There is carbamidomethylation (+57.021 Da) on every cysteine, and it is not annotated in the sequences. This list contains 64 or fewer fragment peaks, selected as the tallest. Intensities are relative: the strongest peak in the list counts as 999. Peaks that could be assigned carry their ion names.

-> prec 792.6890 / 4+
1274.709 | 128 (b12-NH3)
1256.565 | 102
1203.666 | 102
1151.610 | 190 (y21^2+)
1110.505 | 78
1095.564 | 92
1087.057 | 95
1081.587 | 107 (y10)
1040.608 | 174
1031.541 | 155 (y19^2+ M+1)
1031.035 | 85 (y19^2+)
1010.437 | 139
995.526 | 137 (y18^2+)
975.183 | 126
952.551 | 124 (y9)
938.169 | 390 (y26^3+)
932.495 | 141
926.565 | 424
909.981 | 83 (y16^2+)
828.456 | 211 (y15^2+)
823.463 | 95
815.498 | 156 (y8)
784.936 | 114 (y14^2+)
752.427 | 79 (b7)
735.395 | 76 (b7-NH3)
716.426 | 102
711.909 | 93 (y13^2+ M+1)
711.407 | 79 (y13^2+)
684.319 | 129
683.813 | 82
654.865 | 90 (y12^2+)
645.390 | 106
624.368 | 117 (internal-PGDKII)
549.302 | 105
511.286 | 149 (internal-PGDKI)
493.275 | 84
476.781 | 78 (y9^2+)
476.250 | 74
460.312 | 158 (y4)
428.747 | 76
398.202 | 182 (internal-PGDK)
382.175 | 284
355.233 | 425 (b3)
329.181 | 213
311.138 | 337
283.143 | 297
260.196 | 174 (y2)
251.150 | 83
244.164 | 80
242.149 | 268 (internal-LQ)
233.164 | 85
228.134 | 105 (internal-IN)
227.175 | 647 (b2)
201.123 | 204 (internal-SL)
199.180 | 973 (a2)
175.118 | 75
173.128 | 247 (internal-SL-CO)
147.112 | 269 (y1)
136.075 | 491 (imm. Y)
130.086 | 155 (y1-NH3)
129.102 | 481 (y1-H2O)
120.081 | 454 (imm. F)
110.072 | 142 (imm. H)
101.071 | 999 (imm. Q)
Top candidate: LLQPGDKIIQANGYSFINIEHGQAVSLLK selected as M+1, 0.90
Modifications: none
Molecular formula: C144H232N38O42
Cleavages seen: 17 of 28
Measured neutral mass: 3166.727 Da (M+1 peak)

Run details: The biological material was derived from Homo sapiens. Sample conditions: method: strong cation exchange fractionation; extract: strong cation exchange peptide fraction; fraction: SCX fraction X. Peptides were generated by digestion with trypsin. Fragmentation was carried out by HCD.